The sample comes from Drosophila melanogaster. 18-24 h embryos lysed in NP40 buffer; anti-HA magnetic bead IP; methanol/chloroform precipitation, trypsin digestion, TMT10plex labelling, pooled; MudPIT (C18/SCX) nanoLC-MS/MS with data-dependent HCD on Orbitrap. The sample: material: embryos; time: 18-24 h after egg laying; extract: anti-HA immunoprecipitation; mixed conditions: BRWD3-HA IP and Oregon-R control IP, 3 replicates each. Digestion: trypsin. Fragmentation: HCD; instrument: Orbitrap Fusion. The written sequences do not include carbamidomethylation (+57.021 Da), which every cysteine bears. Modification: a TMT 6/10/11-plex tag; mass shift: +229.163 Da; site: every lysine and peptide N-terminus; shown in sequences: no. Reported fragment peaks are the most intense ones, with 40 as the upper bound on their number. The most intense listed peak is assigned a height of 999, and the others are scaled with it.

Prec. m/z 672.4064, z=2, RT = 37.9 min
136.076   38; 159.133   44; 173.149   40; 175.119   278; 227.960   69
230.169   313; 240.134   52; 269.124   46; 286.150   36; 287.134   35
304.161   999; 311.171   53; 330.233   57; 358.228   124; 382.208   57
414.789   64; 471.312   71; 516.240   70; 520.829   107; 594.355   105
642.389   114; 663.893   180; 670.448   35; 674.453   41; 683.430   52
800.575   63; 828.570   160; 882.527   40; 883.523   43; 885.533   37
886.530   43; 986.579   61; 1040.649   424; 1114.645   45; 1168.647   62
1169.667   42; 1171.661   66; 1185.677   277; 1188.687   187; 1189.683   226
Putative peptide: QLKPDER
Posterior probability: 95%
Not ruled out: none in contention
Elemental formula: C53[13C]8H104N14[15N]2O17; Monoisotopic mass: 1342.7974 Da; Precursor error: +0.6 ppm; Intensity explained: 62%; Bonds covered: 5 of 6; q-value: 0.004; Organism: Drosophila melanogaster; Specificity: one end was not made by the enzyme; Residues the ladder does not order: P4-D5
Peak annotations:
136.076   38 (?); 159.133   44 (?); 173.149   40 (?); 175.119   278 (y1); 227.960   69 (?)
230.169   313 (tag ion); 240.134   52 (?); 269.124   46 (?); 286.150   36 (y2-H2O); 287.134   35 (y2-NH3)
304.161   999 (y2); 311.171   53 (?); 330.233   57 (a1); 358.228   124 (b1); 382.208   57 (?)
414.789   64 (?); 471.312   71 (b2); 516.240   70 (y4); 520.829   107 (b5 2+); 594.355   105 (?)
642.389   114 (?); 663.893   180 (precursor-NH3 2+); 670.448   35 (?); 674.453   41 (?); 683.430   52 (internal LKPD)
800.575   63 (a3); 828.570   160 (b3); 882.527   40 (?); 883.523   43 (?); 885.533   37 (?)
886.530   43 (?); 986.579   61 (y6); 1040.649   424 (b5); 1114.645   45 (?); 1168.647   62 (?)
1169.667   42 (?); 1171.661   66 (?); 1185.677   277 (?); 1188.687   187 (?); 1189.683   226 (?)